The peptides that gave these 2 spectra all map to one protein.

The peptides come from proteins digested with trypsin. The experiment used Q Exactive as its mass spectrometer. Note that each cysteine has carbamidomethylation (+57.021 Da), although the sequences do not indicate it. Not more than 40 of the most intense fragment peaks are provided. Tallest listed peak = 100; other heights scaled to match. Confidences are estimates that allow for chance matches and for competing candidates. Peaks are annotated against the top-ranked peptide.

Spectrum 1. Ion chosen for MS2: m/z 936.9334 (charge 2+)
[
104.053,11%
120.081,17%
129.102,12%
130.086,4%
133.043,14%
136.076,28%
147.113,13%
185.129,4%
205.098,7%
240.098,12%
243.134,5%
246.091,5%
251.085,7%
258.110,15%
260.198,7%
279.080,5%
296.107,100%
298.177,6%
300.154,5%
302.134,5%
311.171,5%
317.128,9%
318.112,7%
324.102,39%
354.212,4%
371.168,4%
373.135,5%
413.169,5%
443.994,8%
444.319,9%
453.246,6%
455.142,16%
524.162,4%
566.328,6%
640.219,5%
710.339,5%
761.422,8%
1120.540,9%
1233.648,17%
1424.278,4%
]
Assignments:
104.053 → Imm-M
129.102 → y(1)-18
130.086 → y(1)-17
133.043 → a(1)
136.076 → Imm-Y
147.113 → y(1)
185.129 → internal AI
243.134 → internal IE
246.091 → internal MN
260.198 → y(2)
296.107 → a(2)
300.154 → internal DAL
302.134 → internal TEA
317.128 → internal MNA
318.112 → internal AMD
324.102 → b(2)
444.319 → y(4)
455.142 → b(3)
640.219 → b(5)
761.422 → y(7)
1233.648 → y(11)
Ranked matches:
  CYMNAIETEAMDALLK (prob. 99%)

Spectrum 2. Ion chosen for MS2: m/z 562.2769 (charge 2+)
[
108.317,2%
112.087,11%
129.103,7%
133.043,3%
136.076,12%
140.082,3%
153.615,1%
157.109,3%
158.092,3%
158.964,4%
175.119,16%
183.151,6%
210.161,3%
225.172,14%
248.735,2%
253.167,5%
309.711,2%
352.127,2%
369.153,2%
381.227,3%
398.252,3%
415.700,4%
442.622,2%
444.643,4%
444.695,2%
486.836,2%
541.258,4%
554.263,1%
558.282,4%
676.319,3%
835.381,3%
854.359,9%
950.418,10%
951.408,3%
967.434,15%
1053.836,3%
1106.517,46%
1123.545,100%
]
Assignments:
112.087 → Imm-R-17
133.043 → Imm-C(cam)
136.076 → Imm-Y
157.109 → y(1)-18
158.092 → y(1)-17
175.119 → y(1)
253.167 → b(2)-17
381.227 → b(3)-17
398.252 → b(3)
541.258 → b(4)-17
558.282 → b(4)
835.381 → b(6)
854.359 → y(6)
950.418 → y(7)-17
967.434 → y(7)
1123.545 → prec
Ranked matches:
  RLQCYNNR (prob. 99%)

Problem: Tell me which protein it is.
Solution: Uncharacterized protein (HMPREF9195_01905, A0AA87TEF7, Treponema medium).

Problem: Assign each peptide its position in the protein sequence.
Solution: RLQCYNNR (142-149), CYMNAIETEAMDALLK (187-202).

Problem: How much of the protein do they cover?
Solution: They cover 9% of the protein, 24 of its 256 residues.